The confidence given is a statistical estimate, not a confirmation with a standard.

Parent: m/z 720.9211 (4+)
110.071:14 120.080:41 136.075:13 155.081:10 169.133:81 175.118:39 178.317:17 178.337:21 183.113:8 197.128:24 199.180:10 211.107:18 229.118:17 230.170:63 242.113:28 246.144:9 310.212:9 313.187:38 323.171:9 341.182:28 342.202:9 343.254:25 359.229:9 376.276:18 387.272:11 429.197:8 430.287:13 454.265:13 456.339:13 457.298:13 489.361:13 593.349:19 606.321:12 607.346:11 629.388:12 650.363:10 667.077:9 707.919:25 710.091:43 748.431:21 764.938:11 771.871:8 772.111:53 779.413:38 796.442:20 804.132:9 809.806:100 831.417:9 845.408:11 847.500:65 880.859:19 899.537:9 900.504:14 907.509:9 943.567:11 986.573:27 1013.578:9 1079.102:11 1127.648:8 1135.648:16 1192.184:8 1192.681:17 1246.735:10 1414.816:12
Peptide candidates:
#1 SGPVILADEIK(tmt)NPAMEK(tmt)LELVR (near certain)
PTMs: a TMT 6/10/11-plex tag on K11 and a TMT 6/10/11-plex tag on K17
Elemental formula: C123[13C]8H224N30[15N]2O37S
Monoisotopic mass: 2879.6560 Da
Explained intensity: 47%
Bonds covered: 13 of 21
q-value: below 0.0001
Protein match: Arfaptin-1 (ARFIP1, P53367)
Measured neutral mass: 2879.655 Da
Matched peaks:
175.118,y1
387.272,y3
1246.735,y8
1414.816,y10
707.919,y10^2
764.938,y11^2
943.567,y12^2
667.077,y13^3
710.091,y14^3
748.431,y15^3
772.111,y16^3
809.806,y17^3
847.500,y18^3
242.113,b3
341.182,b4
454.265,b5
323.171,b4-H2O
313.187,a4
310.212,int PVI
342.202,int ELV
429.197,int LADE
230.170,tag ion

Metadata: Organism: Homo sapiens. Enzyme used for proteolysis: trypsin. These are HCD spectra acquired on Orbitrap Fusion Lumos.